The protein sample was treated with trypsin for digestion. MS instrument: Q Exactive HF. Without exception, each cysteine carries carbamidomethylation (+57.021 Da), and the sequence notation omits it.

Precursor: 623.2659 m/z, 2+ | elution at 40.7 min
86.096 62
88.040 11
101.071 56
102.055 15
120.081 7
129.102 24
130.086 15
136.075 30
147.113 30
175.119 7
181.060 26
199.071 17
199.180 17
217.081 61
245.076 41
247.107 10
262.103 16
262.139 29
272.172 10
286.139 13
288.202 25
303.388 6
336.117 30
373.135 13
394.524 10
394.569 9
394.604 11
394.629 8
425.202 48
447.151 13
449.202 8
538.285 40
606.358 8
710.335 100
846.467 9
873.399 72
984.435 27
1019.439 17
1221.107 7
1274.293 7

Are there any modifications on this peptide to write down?
None to report.

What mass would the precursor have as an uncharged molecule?
Applying (m/z − 1.00728) × 2 yields 1244.517 Da.

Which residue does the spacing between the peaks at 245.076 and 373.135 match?
Between the peaks lies a gap of 128.059, matching glutamine (Q), for which the residue mass is 128.059.

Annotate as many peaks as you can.
147.113: y(1) +K, 262.139: y(2) +D, 425.202: y(3) +Y, 538.285: y(4) +L, 710.335: y(6) +GD, 873.399: y(7) +Y, 245.076: b(2) +DE, 373.135: b(3) +Q, 129.102: y(1)-H2O, 130.086: y(1)-NH3, 984.435: y(8)-NH3, 88.040: a(1), 217.081: a(2), 286.139: internal GDL, 336.117: internal YGD, 449.202: internal YGDL, 86.096: immonium L/I, 101.071: immonium Q, 102.055: immonium E, 136.075: immonium Y

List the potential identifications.
* DEQYGDLYDK - 99%

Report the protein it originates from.
Putative nucleolar protein family A member (G4V8R9), residues 130 to 139.